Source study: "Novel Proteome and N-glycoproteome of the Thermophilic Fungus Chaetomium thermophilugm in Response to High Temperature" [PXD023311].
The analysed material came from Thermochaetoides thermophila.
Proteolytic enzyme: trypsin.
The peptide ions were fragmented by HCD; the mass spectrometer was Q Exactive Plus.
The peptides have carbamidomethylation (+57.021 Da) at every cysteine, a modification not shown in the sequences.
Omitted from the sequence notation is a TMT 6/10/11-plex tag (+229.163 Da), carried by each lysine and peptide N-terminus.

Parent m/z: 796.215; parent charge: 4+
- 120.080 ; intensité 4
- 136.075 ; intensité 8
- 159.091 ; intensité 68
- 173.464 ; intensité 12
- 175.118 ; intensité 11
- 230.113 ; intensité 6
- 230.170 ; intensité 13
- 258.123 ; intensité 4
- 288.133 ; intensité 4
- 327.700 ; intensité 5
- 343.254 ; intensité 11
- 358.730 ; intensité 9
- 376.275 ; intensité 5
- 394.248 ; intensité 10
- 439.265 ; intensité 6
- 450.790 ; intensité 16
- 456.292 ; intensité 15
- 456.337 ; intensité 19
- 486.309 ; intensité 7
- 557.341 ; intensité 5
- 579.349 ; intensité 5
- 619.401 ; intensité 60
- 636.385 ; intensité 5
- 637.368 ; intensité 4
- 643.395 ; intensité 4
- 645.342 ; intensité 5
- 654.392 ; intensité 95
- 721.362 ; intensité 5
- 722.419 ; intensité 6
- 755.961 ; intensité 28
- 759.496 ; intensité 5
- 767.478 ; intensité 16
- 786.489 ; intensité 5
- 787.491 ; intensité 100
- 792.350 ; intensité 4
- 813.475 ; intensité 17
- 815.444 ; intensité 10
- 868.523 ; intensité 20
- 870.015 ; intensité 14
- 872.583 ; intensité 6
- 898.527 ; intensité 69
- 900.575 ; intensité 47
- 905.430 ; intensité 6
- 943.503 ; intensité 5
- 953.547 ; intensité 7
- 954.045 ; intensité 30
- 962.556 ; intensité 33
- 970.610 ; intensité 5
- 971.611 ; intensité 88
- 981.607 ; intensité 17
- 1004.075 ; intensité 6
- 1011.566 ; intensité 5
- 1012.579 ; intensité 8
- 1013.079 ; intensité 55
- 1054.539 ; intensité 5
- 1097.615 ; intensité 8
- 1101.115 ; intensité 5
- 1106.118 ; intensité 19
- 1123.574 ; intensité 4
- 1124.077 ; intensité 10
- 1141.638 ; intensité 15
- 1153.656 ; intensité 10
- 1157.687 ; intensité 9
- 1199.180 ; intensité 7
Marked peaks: 175.118 y1, 456.292 y4, 557.341 y5, 654.392 y6, 327.700 y6++, 767.478 y7, 868.523 y8, 981.607 y9, 1153.656 y11, 755.961 y12++, 813.475 y13++, 870.015 y14++, 898.527 y15++, 962.556 y16++, 1013.079 y17++, 1106.118 y18++, 1141.638 y19++, 343.254 b1, 456.337 b2, 619.401 b3, 787.491 b5, 900.575 b6, 971.611 b7, 1157.687 b8, 1101.115 b16++, 439.265 y4-NH3, 636.385 y6-H2O, 637.368 y6-NH3, 953.547 y16-H2O++, 954.045 y16-NH3++, 1004.075 y17-H2O++, 1097.615 y18-NH3++, 1199.180 b18-H2O++, 759.496 a5, 872.583 a6, 230.113 internal TQ, 258.123 internal AW, 288.133 internal WT, 643.395 internal GLDK, 645.342 internal DKGD, 136.075 imm Y, 159.091 imm W, 230.170 cleaved tag
Candidates, best first:
1) IIYPALAWTQGLDKGDLTLPTPALR (prob. 0.99)
Modifications: only the fixed ones
Formula: C143[13C]8H243N33[15N]2O39
Backbone bonds with an ion: 20 of 24
Protein: arginine--tRNA ligase (CTHT_0039930, G0S8Q1)
Order taken from the database: P4-A5, G15-D16, P22-L24